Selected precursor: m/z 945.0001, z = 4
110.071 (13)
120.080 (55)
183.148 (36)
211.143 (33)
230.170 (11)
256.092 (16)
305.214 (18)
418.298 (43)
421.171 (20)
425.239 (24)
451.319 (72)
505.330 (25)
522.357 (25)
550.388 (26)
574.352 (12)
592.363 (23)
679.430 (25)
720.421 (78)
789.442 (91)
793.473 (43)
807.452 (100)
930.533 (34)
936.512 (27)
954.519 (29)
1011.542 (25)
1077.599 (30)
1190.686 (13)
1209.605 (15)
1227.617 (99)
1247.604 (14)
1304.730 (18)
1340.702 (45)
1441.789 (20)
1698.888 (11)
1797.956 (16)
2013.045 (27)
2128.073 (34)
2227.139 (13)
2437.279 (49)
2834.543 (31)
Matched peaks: {"b5": 807.45, "b9": 1227.62, "b5-H2O": 789.44, "b4": 720.42, "y1": 451.32, "imm(F)": 120.08, "y18": 2437.28, "b10": 1340.70, "y4": 793.47, "b1": 418.30, "LP-CO internal": 183.15, "y5": 930.53, "y15": 2128.07, "LP internal": 211.14, "y6": 1077.60, "b6": 954.52, "b6-H2O": 936.51, "y14": 2013.05, "y2": 550.39, "b2": 505.33, "b7": 1011.54, "y3": 679.43, "PLVD internal": 425.24, "b3": 592.36, "y9": 1441.79, "FGTD internal": 421.17, "cleaved tag": 305.21, "y8": 1304.73, "y12": 1797.96, "b9-H2O": 1209.61, "imm(H)": 110.07, "y7": 1190.69, "y16": 2227.14, "b3-H2O": 574.35, "y11": 1698.89}
Best hit: [+304.2071]-LSSQSFGTDLPLVDSQVEQHNIFHNEVK[+304.2071]
Match probability: 99%
Formula: C155[13C]14H264N40[15N]4O53; Monoisotopic mass: 3775.9666 Da; Precursor error: +1.2 ppm; Intensity explained: 93%; Bond coverage: 23 of 27; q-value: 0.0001; Source protein: Periplakin (Ppl, Q9R269); Protein's organism: Mus musculus; Order taken from the database: T8-D9, P11-L12, S15-Q16, E18-Q19

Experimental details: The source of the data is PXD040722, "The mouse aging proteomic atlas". The sample originates from Mus musculus. Recorded for this sample: strain: C57BL/6J; genotype: wild type; mixed in run: ages 6, 15, 24 and 30 months. The proteins had been digested by trypsin. Measurements were performed with Orbitrap Fusion Lumos as the instrument.